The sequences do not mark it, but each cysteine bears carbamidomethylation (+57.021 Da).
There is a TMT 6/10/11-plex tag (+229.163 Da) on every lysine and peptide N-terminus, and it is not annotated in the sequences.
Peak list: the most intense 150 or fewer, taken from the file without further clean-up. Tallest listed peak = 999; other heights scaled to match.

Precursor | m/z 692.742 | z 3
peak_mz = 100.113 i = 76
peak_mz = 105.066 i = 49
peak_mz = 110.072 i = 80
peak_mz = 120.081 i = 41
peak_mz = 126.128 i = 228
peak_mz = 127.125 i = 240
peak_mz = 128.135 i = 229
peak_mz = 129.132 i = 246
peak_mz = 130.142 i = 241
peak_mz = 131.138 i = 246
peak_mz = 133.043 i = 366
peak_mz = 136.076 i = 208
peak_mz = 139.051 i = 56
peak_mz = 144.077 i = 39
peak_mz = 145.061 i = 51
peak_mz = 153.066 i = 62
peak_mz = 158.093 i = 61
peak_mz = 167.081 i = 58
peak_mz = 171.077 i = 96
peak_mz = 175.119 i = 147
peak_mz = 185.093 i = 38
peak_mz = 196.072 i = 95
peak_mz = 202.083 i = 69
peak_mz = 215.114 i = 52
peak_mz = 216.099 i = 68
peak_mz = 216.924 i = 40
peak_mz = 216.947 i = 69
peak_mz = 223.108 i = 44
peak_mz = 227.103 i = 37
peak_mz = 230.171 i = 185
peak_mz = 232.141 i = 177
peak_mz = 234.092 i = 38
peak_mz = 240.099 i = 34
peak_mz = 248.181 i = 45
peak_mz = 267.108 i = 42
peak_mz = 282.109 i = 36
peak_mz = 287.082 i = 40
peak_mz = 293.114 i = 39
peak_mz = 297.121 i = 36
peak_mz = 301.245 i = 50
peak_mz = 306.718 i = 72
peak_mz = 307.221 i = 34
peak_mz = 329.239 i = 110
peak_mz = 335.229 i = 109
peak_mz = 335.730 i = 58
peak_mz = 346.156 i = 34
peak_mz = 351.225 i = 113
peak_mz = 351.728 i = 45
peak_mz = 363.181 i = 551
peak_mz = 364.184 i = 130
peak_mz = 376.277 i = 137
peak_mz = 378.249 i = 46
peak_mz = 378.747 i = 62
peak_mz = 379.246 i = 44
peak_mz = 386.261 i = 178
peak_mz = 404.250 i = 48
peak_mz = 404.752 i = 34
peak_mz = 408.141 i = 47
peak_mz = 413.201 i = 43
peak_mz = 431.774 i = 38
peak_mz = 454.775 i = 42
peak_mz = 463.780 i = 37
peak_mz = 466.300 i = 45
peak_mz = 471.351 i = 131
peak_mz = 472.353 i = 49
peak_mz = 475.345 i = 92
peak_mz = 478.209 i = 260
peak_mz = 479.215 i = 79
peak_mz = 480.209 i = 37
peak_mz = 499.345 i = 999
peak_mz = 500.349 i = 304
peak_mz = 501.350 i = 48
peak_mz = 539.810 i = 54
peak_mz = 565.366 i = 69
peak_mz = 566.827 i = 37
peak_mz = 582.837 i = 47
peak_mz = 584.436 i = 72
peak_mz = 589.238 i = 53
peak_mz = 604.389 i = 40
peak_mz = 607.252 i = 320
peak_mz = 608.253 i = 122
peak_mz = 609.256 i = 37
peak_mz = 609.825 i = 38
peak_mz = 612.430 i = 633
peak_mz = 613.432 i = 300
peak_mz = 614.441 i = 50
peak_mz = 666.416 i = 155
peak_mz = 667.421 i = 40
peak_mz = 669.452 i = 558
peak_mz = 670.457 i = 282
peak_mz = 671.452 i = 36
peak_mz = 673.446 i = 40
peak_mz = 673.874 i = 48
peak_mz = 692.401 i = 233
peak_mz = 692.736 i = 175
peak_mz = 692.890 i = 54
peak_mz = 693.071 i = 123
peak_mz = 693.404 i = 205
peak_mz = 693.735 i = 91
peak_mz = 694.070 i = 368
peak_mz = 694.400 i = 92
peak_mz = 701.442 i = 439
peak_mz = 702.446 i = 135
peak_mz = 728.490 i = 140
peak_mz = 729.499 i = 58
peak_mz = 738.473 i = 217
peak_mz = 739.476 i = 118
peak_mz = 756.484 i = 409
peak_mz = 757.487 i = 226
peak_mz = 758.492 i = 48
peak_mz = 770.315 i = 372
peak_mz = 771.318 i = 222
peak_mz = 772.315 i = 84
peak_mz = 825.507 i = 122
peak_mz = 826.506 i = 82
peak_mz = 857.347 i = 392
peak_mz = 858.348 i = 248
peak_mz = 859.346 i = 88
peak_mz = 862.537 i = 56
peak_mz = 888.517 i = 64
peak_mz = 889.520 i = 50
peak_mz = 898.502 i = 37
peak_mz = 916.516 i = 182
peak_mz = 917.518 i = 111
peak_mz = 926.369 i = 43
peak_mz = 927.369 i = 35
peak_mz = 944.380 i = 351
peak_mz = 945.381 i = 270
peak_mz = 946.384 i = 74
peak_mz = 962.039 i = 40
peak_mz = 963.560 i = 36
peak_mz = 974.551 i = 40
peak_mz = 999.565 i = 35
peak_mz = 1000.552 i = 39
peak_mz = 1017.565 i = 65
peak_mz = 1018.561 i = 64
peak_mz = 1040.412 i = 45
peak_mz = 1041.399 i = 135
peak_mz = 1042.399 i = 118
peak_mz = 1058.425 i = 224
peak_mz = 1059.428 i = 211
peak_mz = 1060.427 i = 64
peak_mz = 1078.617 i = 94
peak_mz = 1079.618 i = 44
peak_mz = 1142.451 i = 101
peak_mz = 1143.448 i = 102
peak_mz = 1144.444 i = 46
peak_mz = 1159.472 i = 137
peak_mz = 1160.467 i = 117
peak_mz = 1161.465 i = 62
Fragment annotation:
376.277 → y1
475.345 → y2
604.389 → y3
701.442 → y4
351.225 → y4++
466.300 → b2
565.366 → b3
666.416 → b4
862.537 → b6
431.774 → b6++
1078.617 → b8
539.810 → b8++
110.072 → imm H
230.171 → whole tag
126.128 → reporter ion
127.125 → reporter ion
128.135 → reporter ion
129.132 → reporter ion
130.142 → reporter ion
131.138 → reporter ion
351.728 → y4++ iso1
667.421 → b4 iso1
702.446 → y4 iso1
1079.618 → b8 iso1
Candidates, best first:
#1 HVVTPVTDPSLPEVK [90%]
Mods: only the fixed ones; Molecular formula: C89[13C]8H160N20[15N]2O27; Calculated mass: 2075.2032 Da; Cleavages seen: 9 of 14; Order taken from the database: H1-V2, P5-V6, T7-D8, P9-L11
Further peaks fit a co-eluting peptide: VGLIGSCTNSSYEDMGR (3+), giving y1 175.119, y2 232.141, y3 363.181, b2 386.261, y4 478.209, b3 499.345, y5 607.252, b4 612.430, b5 669.452, b6 756.484, y6 770.315, y7 857.347, b7 916.516, y8 944.380, b8 1017.565, y9 1058.425, y10 1159.472

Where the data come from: The sample was obtained from Rattus norvegicus. Recorded for this sample: material: adenohypophysis; multiplexed conditions: negative control and GnRH (gonadorelin) treated. Proteins were proteolysed with trypsin. Acquired on Q Exactive HF with HCD.